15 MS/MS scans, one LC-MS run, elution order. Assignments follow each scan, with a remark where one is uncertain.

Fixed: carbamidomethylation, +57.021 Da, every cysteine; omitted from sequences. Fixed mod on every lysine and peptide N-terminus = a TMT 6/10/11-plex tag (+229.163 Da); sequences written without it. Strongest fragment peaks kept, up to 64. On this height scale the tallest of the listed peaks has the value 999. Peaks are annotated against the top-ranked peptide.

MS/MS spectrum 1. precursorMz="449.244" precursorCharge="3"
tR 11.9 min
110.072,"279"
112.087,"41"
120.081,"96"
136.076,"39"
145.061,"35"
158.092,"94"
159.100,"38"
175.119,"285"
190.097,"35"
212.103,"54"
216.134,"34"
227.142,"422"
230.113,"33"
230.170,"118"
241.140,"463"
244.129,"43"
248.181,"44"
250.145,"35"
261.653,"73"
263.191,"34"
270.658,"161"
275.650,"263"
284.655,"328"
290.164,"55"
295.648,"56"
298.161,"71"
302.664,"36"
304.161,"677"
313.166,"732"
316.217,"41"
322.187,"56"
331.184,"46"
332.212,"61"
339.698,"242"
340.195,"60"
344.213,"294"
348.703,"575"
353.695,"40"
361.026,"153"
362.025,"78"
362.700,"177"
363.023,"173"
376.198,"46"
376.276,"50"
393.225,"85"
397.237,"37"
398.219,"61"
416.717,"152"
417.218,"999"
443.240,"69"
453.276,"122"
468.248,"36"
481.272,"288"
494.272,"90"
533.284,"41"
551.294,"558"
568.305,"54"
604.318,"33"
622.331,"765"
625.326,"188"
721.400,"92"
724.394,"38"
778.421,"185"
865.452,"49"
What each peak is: 175.119 y1 +R, 322.187 y2 +F, 393.225 y3 +A, 494.272 y4 +T, 551.294 y5 +G, 622.331 y6 +A, 721.400 y7 +V, 778.421 y8 +G, 865.452 y9 +S, 344.213 b1 +N, 481.272 b2 +H, 241.140 b2++, 568.305 b3 +S, 284.655 b3++, 625.326 b4 +G, 313.166 b4++, 724.394 b5 +V, 362.700 b5++, 398.219 b6++ +A, 158.092 y1-NH3, 376.198 y3-NH3, 533.284 y5-H2O, 604.318 y6-H2O, 302.664 y6-H2O++, 275.650 b3-H2O++, 304.161 b4-H2O++, 353.695 b5-H2O++, 468.248 b8-H2O++, 316.217 a1, 453.276 a2, 443.240 precursor-H2O+++, 145.061 int. SG, 212.103 int. AGT-H2O, 230.113 int. AGT, 244.129 int. SGV, 110.072 imm H, 112.087 imm R-NH3, 120.081 imm F, 230.170 intact tag
Candidates, best first:
  NHSGVAGTAFR, high, 99%
Modified residues: only the fixed ones; Observed mass: 1344.710 Da

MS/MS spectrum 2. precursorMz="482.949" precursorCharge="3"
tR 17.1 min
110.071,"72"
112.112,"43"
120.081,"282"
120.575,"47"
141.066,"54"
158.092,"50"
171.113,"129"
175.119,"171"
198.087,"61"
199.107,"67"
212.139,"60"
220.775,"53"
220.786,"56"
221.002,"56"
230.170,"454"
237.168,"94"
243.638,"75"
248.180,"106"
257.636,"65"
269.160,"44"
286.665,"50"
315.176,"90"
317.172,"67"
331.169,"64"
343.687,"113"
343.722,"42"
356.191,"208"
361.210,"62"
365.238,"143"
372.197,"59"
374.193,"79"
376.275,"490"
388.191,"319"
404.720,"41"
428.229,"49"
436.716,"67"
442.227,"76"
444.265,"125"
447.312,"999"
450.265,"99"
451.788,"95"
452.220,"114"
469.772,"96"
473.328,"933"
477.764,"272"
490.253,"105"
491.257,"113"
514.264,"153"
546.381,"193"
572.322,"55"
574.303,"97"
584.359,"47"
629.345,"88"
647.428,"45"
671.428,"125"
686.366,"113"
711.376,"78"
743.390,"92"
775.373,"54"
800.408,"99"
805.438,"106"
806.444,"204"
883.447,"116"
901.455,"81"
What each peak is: 376.275 y1 +K, 447.312 y2 +A, 546.381 y3 +V, 647.428 y4 +T, 444.265 b2 +VD, 572.322 b3 +Q, 629.345 b4 +G, 686.366 b5 +G, 743.390 b6 +G, 800.408 b7 +G, 901.455 b8 +T, 343.722 y5-H2O++, 883.447 b8-H2O, 230.170 intact tag
Candidates, best first:
  VDQGGGGTVAK, high, 99%
Modified residues: only the fixed ones; Observed mass: 1445.825 Da

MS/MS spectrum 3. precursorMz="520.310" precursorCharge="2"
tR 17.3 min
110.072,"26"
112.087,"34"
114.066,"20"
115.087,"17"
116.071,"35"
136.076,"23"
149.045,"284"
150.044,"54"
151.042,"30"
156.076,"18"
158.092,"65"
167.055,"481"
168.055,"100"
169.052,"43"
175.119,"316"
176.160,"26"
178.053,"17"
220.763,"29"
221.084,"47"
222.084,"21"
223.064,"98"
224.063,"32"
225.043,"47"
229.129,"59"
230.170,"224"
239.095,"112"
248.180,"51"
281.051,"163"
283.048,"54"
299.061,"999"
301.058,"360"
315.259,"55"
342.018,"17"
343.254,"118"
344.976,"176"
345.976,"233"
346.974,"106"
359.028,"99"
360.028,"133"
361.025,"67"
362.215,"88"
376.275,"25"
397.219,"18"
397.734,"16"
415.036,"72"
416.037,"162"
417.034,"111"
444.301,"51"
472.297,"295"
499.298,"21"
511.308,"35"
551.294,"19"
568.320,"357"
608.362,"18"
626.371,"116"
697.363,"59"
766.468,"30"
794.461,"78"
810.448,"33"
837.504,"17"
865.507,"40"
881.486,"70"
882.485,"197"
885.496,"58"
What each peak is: 175.119 y1 +R, 568.320 y6, 697.363 y7 +E, 343.254 b1 +L, 472.297 b2 +E, 626.371 b4 +PG, 794.461 b6 +PA, 158.092 y1-NH3, 229.129 y2-NH3, 397.219 y4-NH3, 551.294 y6-NH3, 608.362 b4-H2O, 315.259 a1, 444.301 a2, 766.468 a6, 511.308 precursor-H2O++, 112.087 imm R-NH3, 230.170 intact tag
Candidates, best first:
  LEPGPAAR, high, 99%
Modified residues: only the fixed ones; Observed mass: 1038.605 Da

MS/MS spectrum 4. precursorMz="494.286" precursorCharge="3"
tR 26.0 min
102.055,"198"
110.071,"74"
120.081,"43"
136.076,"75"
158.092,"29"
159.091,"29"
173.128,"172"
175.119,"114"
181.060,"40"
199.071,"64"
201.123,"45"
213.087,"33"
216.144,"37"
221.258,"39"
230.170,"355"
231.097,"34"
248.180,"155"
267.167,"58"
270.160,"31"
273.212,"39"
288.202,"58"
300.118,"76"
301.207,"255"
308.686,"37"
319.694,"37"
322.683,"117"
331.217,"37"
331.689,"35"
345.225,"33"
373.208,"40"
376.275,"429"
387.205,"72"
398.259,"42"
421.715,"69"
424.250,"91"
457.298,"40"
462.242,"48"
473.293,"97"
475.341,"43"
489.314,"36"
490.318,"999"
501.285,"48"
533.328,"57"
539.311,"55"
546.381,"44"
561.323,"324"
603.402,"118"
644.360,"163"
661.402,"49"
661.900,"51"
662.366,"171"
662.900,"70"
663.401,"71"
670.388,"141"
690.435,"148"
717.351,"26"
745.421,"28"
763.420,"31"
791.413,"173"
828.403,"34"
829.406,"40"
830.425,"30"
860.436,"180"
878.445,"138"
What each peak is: 376.275 y1 +K, 490.318 y2 +N, 603.402 y3 +I, 690.435 y4 +S, 301.207 b1 +A, 398.259 b2 +P, 561.323 b3 +Y, 662.366 b4 +T, 791.413 b5 +E, 878.445 b6 +S, 473.293 y2-NH3, 644.360 b4-H2O, 860.436 b6-H2O, 273.212 a1, 533.328 a3, 763.420 a5, 173.128 int. SI-CO, 201.123 int. SI, 213.087 int. TE-H2O, 231.097 int. TE, 102.055 imm E, 136.076 imm Y, 230.170 intact tag
Candidates, best first:
  APYTESINK, high, 99%
Modified residues: only the fixed ones; Observed mass: 1479.836 Da

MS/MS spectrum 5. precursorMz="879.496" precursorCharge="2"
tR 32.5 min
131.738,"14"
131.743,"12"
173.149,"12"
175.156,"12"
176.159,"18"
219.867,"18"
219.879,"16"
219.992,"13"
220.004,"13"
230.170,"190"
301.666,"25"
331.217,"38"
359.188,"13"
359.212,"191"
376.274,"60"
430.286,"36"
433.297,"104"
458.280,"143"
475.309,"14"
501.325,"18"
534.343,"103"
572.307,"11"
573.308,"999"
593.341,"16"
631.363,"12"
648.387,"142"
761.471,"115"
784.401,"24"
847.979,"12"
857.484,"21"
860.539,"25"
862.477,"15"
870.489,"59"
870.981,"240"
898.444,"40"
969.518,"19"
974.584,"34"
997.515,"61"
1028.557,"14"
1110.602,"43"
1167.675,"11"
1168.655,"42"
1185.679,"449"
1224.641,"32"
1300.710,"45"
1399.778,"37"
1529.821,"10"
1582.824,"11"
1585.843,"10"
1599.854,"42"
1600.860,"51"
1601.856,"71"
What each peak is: 376.274 y1 +K, 433.297 y2 +G, 534.343 y3 +T, 648.387 y4 +N, 761.471 y5 +L, 860.539 y6 +V, 974.584 y7 +N, 1185.679 y9 +PN, 593.341 y9++, 1300.710 y10 +D, 1399.778 y11 +V, 359.212 b1 +E, 458.280 b2 +V, 573.308 b3 +D, 784.401 b5 +PN, 898.444 b6 +N, 997.515 b7 +V, 1110.602 b8 +L, 1224.641 b9 +N, 631.363 y4-NH3, 1167.675 y9-H2O, 1168.655 y9-NH3, 331.217 a1, 430.286 a2, 969.518 a7, 870.489 precursor-H2O++, 870.981 precursor-NH3++, 230.170 intact tag
Candidates, best first:
  EVDPNNVLNTGK, high, 99%
Modified residues: only the fixed ones; Observed mass: 1756.977 Da

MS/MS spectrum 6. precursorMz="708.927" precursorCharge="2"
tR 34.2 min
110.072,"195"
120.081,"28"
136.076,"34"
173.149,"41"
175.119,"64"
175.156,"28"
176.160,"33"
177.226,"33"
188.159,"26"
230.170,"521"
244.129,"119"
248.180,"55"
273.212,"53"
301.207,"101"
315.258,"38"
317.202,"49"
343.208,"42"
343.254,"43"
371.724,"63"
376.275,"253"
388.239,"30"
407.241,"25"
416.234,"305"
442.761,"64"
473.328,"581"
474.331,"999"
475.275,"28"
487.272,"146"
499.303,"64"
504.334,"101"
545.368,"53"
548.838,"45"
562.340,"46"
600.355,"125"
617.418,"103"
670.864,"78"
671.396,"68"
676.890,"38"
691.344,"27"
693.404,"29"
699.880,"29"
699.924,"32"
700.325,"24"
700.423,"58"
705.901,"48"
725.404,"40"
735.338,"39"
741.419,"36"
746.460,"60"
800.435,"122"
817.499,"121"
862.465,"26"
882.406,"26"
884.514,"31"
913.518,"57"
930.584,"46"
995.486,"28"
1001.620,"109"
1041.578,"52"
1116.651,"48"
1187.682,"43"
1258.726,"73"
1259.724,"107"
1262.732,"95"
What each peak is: 376.275 y1 +K, 504.334 y2 +Q, 617.418 y3 +L, 746.460 y4 +E, 817.499 y5 +A, 930.584 y6 +I, 1001.620 y7 +A, 1116.651 y8 +D, 301.207 b1 +A, 416.234 b2 +D, 487.272 b3 +A, 600.355 b4 +I, 671.396 b5 +A, 800.435 b6 +E, 913.518 b7 +L, 1041.578 b8 +Q, 273.212 a1, 388.239 a2, 699.924 precursor-H2O++, 230.170 intact tag
Candidates, best first:
  ADAIAELQK, high, 99%
Modified residues: only the fixed ones; Observed mass: 1415.839 Da
Looks chimeric with: MMQDFIHEHYGEK [z=3] - 562.340 y3, 725.404 y4, 735.338 b4, 862.465 y5, 882.406 b5, 995.486 b6

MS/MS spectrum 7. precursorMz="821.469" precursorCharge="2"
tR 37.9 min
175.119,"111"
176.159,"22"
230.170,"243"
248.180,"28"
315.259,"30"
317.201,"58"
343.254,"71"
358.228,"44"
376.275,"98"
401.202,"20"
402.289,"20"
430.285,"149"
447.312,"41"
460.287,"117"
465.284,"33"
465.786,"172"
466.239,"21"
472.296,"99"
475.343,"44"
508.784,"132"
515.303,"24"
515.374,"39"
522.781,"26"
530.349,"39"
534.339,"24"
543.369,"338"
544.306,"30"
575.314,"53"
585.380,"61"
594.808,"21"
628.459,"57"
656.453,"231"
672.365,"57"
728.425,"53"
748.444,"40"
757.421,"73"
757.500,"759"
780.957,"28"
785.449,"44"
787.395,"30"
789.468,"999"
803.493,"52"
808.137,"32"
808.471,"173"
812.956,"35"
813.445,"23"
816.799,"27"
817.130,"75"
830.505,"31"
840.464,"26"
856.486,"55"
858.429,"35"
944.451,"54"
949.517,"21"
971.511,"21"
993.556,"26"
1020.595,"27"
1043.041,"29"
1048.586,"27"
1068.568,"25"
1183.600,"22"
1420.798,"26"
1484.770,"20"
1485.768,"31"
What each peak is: 376.275 y1 +K, 447.312 y2 +A, 343.254 b1 +L, 472.296 b2 +E, 585.380 b3 +L, 748.444 b4 +Y, 949.517 b6 +SN, 1048.586 b7 +V, 430.285 y2-NH3, 530.349 y3-CH4SO, 993.556 y7-CH4SO, 315.259 a1, 1020.595 a7, 789.468 precursor-CH4SO++, 812.956 precursor-NH3++, 230.170 intact tag
Candidates, best first:
  LELYSNVM(+15.99)AK, fairly high, 90%
Modified residues: oxidation on M8; Observed mass: 1640.923 Da

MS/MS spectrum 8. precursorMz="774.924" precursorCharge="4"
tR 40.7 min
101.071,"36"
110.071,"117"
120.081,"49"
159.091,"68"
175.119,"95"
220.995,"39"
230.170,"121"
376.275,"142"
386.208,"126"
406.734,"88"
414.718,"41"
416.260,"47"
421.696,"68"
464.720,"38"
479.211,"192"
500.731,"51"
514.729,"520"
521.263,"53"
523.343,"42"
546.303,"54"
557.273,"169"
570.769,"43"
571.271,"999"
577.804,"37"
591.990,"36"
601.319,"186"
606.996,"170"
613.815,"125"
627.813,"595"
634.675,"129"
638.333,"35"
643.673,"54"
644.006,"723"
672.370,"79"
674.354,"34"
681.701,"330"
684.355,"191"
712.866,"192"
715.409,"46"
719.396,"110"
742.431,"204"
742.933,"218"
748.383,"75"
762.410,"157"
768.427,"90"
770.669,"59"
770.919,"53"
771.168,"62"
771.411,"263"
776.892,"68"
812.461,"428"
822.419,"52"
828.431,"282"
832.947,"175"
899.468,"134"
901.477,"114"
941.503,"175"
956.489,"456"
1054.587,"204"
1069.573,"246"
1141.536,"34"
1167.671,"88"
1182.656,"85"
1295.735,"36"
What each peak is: 175.119 y1 +R, 416.260 y3 +LQ, 715.409 y6 +LGE, 812.461 y7 +P, 406.734 y7++, 941.503 y8 +E, 1054.587 y9 +I, 1167.671 y10 +I, 1295.735 y11 +Q, 546.303 b3 +TTN, 822.419 b5 +FE, 768.427 b9++, 832.947 b10++ +E, 901.477 b11++ +H, 601.319 b11+++, 644.006 b12+++ +Q, 681.701 b13+++ +I, 719.396 b14+++ +I, 762.410 b15+++ +E, 770.669 precursor-NH3++++, 101.071 imm Q, 110.071 imm H, 120.081 imm F, 230.170 intact tag, 770.919 precursor-NH3++++ M+1, 771.168 precursor-NH3++++ M+2
Candidates, best first:
  TTNFEINKEEHQIIEPLGELQR, high, 99%
Modified residues: only the fixed ones; Observed mass: 3095.667 Da

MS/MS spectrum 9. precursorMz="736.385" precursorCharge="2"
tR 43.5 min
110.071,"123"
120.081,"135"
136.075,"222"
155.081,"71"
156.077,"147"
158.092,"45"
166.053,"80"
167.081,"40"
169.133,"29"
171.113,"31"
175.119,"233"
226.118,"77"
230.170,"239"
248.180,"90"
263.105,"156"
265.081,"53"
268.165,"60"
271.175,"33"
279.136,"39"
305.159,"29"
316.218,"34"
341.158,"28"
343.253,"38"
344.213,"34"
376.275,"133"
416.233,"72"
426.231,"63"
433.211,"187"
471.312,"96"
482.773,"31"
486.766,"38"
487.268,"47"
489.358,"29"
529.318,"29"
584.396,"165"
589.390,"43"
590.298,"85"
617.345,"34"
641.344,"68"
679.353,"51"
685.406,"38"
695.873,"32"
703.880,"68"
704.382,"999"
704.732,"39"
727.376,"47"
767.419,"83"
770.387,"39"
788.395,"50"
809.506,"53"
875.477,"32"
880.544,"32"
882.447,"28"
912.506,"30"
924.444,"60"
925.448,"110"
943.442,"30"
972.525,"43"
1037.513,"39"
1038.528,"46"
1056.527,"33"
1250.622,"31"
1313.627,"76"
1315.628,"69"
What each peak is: 175.119 y1 +R, 943.442 y8, 1056.527 y9 +I, 416.233 b2 +GE, 529.318 b3 +I, 158.092 y1-NH3, 271.175 y2-NH3, 727.376 precursor-H2O++, 120.081 imm F, 230.170 intact tag
Candidates, best first:
  GEIGFGCSFLR, fairly high, 90%
Modified residues: only the fixed ones; Observed mass: 1470.755 Da

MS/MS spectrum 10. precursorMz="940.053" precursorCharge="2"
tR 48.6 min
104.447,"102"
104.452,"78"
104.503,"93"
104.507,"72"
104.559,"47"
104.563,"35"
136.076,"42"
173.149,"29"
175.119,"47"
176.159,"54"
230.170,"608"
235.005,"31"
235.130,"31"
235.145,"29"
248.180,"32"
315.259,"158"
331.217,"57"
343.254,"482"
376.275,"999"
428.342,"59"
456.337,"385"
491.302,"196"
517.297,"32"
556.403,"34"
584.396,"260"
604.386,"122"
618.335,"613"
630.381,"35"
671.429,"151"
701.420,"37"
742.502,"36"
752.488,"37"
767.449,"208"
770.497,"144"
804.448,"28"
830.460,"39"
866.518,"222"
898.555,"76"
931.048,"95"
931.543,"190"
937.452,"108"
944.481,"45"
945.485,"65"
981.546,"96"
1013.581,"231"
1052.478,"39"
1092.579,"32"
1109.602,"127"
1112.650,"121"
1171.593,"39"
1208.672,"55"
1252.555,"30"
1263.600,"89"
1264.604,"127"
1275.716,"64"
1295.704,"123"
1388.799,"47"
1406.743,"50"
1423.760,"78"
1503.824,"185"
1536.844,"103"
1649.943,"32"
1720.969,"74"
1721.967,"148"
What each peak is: 376.275 y1 +K, 491.302 y2 +D, 604.386 y3 +L, 767.449 y4 +Y, 866.518 y5 +V, 981.546 y6 +D, 1109.602 y7 +Q, 1208.672 y8 +V, 1295.704 y9 +S, 1423.760 y10 +Q, 1536.844 y11 +I, 343.254 b1 +L, 456.337 b2 +I, 584.396 b3 +Q, 671.429 b4 +S, 770.497 b5 +V, 898.555 b6 +Q, 1013.581 b7 +D, 1112.650 b8 +V, 1275.716 b9 +Y, 1388.799 b10 +L, 1503.824 b11 +D, 1092.579 y7-NH3, 1406.743 y10-NH3, 752.488 b5-H2O, 315.259 a1, 428.342 a2, 556.403 a3, 742.502 a5, 931.048 precursor-H2O++, 931.543 precursor-NH3++, 136.076 imm Y, 230.170 intact tag
Candidates, best first:
  LIQSVQDVYLDK, high, 99%
Modified residues: only the fixed ones; Observed mass: 1878.091 Da

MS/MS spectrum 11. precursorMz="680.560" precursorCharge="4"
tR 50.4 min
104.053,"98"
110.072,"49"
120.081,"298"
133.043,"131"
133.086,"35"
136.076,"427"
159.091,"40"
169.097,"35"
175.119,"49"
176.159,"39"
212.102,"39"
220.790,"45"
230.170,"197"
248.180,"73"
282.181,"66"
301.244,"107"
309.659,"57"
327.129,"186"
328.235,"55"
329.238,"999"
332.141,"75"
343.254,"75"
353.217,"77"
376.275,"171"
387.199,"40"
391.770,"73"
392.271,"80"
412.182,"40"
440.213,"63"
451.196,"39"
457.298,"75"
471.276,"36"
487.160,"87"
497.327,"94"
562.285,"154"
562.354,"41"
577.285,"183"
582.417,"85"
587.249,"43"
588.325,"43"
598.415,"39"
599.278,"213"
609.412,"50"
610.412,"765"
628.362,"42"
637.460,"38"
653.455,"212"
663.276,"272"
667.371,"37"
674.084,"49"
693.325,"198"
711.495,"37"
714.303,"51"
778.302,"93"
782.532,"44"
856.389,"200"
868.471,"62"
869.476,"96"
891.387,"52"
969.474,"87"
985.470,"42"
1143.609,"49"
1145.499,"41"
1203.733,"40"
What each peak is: 175.119 y1 +R, 451.196 y3 +EM(+15.99), 663.276 y5 +PD, 332.141 y5++, 778.302 y6 +D, 891.387 y7 +L, 562.285 b3 +TAC, 693.325 b4 +M, 856.389 b5 +Y, 969.474 b6 +I, 387.199 y3-CH4SO, 599.278 y5-CH4SO, 714.303 y6-CH4SO, 327.129 int. PND, 440.213 int. PNDL, 487.160 int. CPND, 587.249 int. PNDLM(+15.99), 104.053 imm M, 133.043 imm C(cam), 136.076 imm Y, 230.170 intact tag
Candidates, best first:
  TACMYICPNDLM(+15.99)ILDPDEM(+15.99)R, fairly high, 90%
Modified residues: oxidation on M12 and oxidation on M19; Observed mass: 2718.211 Da

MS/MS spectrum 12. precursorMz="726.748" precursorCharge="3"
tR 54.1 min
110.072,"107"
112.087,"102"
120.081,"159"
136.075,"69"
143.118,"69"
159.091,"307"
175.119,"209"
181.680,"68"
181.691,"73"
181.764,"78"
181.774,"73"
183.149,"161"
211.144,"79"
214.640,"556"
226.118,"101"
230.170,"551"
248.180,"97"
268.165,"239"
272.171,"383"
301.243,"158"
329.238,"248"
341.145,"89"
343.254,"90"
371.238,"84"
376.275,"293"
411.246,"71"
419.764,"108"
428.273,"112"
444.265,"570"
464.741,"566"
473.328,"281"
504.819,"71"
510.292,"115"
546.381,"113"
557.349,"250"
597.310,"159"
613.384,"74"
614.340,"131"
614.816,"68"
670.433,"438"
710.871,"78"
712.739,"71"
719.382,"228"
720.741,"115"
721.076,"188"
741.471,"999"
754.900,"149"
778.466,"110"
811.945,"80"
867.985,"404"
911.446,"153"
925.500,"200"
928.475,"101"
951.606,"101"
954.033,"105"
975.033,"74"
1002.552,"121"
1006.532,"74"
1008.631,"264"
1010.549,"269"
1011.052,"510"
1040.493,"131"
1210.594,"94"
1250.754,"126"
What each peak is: 175.119 y1 +R, 272.171 y2 +P, 428.273 y3 +R, 214.640 y3++, 614.340 y5 +GE, 928.475 y7 +WQ, 464.741 y7++, 719.382 y12++, 754.900 y13++ +A, 867.985 y15++ +LL, 925.500 y16++ +D, 329.238 b1 +V, 444.265 b2 +D, 557.349 b3 +L, 670.433 b4 +L, 741.471 b5 +A, 951.606 b7 +PL, 1008.631 b8 +G, 1250.754 b10 +IE, 954.033 b15++, 1002.552 b16++ +P, 411.246 y3-NH3, 597.310 y5-NH3, 911.446 y7-NH3, 1040.493 y8-NH3, 1210.594 y10-NH3, 710.871 y12-NH3++, 301.243 a1, 720.741 precursor-H2O+++, 721.076 precursor-NH3+++, 183.149 int. PL-CO, 211.144 int. PL, 268.165 int. PLG, 510.292 int. PLGIE, 112.087 imm R-NH3, 159.091 imm W, 230.170 intact tag
Candidates, best first:
  VDLLAPLGIEWQGERPR, high, 99%
Modified residues: only the fixed ones; Observed mass: 2177.222 Da

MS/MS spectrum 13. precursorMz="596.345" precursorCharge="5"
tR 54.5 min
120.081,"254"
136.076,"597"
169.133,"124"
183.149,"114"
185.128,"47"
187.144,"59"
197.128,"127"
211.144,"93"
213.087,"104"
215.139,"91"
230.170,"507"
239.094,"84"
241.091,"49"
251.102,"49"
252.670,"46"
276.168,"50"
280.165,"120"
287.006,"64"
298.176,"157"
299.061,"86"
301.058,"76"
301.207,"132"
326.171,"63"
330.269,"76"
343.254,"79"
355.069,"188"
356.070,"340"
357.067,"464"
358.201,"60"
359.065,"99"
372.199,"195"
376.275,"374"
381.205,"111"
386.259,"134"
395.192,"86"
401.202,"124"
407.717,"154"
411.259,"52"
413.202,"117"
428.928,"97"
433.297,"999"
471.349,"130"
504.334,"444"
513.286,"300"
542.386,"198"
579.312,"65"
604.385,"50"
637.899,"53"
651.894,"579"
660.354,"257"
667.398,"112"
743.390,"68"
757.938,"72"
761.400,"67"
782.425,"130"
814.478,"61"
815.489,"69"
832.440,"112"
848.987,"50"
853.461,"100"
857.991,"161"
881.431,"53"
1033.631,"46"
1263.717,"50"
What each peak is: 376.275 y1 +K, 433.297 y2 +G, 504.334 y3 +A, 252.670 y3++, 667.398 y4 +Y, 782.425 y5 +D, 853.461 y6 +A, 1263.717 y10, 301.207 b1 +A, 513.286 b3 +PD, 660.354 b4 +F, 761.400 b5 +T, 832.440 b6 +A, 651.894 b8++ +LK, 757.938 b10++ +PD, 814.478 b11++ +L, 857.991 b12++ +S, 743.390 b5-H2O, 848.987 b12-H2O++, 169.133 int. PV-CO, 185.128 int. AL, 187.144 int. TL-CO, 197.128 int. PV, 213.087 int. PD, 215.139 int. TL, 280.165 int. LSP-H2O, 298.176 int. LSP, 326.171 int. PDL, 401.202 int. TLAD, 411.259 int. PVTL, 413.202 int. PDLS, 471.349 int. LK, 542.386 int. ALK, 120.081 imm F, 136.076 imm Y, 230.170 intact tag
Candidates, best first:
  APDFTALKPDLSPVTLADYAGK, high, 99%
Modified residues: only the fixed ones; Observed mass: 2976.689 Da

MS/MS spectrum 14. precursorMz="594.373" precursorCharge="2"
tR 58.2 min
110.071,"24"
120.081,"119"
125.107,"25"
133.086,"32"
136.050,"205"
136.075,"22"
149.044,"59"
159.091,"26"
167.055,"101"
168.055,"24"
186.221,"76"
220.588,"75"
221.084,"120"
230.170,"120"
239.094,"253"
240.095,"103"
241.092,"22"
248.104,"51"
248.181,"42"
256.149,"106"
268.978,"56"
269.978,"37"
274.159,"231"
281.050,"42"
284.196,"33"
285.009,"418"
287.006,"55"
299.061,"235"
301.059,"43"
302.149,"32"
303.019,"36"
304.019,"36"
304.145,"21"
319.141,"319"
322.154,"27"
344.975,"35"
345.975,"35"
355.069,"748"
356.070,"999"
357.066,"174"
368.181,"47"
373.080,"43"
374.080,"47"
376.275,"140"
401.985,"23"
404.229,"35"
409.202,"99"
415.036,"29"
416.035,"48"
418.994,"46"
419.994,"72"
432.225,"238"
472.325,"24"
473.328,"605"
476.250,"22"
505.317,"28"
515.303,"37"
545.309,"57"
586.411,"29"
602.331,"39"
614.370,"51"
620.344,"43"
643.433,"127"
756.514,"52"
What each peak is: 376.275 y1 +K, 643.433 y4 +PGL, 756.514 y5 +I, 432.225 b2 +DS, 545.309 b3 +I, 472.325 y2-NH3, 404.229 a2, 230.170 intact tag
Candidates, best first:
  DSIPGLK, medium, 70%
  DSIGPLK, very low, 10%
Observed mass: 1186.731 Da

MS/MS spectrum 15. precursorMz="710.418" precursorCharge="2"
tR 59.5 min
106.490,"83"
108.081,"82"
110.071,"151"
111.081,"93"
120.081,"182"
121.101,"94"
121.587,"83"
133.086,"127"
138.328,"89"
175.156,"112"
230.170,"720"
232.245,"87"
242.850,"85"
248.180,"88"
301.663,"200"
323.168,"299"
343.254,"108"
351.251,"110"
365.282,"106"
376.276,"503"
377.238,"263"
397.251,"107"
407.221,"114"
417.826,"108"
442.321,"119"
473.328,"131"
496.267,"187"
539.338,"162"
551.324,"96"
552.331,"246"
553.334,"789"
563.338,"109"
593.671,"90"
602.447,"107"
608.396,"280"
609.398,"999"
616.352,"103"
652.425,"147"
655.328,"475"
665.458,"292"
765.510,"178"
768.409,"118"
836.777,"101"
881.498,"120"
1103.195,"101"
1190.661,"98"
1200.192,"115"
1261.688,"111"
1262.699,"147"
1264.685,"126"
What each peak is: 376.276 y1 +K, 539.338 y2 +Y, 652.425 y3 +I, 765.510 y4 +I, 377.238 b1 +F, 655.328 b3 +YD, 768.409 b4 +I, 881.498 b5 +I, 120.081 imm F, 230.170 intact tag
Candidates, best first:
  FYDIIYK, high, 98%
Modified residues: only the fixed ones; Observed mass: 1418.821 Da

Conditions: This one is from Oceanidesulfovibrio marinus. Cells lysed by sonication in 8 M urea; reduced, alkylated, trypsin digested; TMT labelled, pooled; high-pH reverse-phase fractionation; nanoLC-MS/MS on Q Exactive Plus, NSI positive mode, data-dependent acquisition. Sample conditions: run type: fraction series; strain: CS1; material: cells. Digestion protease: trypsin. Fragmentation: HCD; instrument: Q Exactive Plus.